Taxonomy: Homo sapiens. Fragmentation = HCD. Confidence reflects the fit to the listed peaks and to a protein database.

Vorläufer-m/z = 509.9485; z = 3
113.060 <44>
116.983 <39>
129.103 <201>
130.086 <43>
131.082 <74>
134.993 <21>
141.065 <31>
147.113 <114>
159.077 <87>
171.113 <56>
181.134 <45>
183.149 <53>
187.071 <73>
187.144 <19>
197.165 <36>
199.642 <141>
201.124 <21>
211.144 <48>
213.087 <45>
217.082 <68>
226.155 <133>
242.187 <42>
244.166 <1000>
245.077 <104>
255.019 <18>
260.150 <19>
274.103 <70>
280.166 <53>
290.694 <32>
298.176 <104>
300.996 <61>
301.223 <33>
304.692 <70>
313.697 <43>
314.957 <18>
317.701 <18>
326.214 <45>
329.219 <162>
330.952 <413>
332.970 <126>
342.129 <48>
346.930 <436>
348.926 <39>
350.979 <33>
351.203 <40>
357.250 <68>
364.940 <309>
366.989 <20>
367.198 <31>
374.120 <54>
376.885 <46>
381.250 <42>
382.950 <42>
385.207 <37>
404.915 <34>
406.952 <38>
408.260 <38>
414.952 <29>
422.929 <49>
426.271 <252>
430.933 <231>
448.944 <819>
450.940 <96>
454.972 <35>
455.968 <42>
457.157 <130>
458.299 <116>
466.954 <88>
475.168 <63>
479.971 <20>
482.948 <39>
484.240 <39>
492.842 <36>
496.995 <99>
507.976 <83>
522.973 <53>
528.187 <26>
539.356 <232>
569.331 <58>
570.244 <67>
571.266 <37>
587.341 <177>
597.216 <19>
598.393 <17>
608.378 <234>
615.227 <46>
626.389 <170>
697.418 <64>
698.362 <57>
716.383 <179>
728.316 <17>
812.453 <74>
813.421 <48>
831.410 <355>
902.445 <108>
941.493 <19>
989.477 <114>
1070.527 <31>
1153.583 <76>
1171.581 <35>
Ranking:
1. KISPLSADEETIPK	confident
Modifications: none; Mass error: +2.9 ppm; Bonds covered: 12 of 13
What each peak is:
129.103 → y1-H2O
130.086 → y1-NH3
131.082 → int. SA-CO
141.065 → int. SA-H2O
147.113 → y1
159.077 → int. SA
183.149 → int. PL-CO
187.071 → int. AD
201.124 → int. IS
211.144 → int. PL
217.082 → int. DE-CO
226.155 → y2-H2O
242.187 → b2
244.166 → y2
245.077 → int. DE
274.103 → int. SAD
280.166 → int. ISP-H2O
298.176 → int. ISP
301.223 → a3
304.692 → b6-H2O++
313.697 → b6++
329.219 → b3
357.250 → y3
374.120 → int. DEE
385.207 → int. SPLS
408.260 → b4-H2O
426.271 → b4
458.299 → y4
475.168 → int. DEET
484.240 → int. PLSAD
539.356 → b5
569.331 → y5-H2O
587.341 → y5
598.393 → a6
608.378 → b6-H2O
626.389 → b6
697.418 → b7
716.383 → y6
812.453 → b8
831.410 → y7
902.445 → y8
941.493 → b9
989.477 → y9
1070.527 → b10
1153.583 → b11-H2O
1171.581 → b11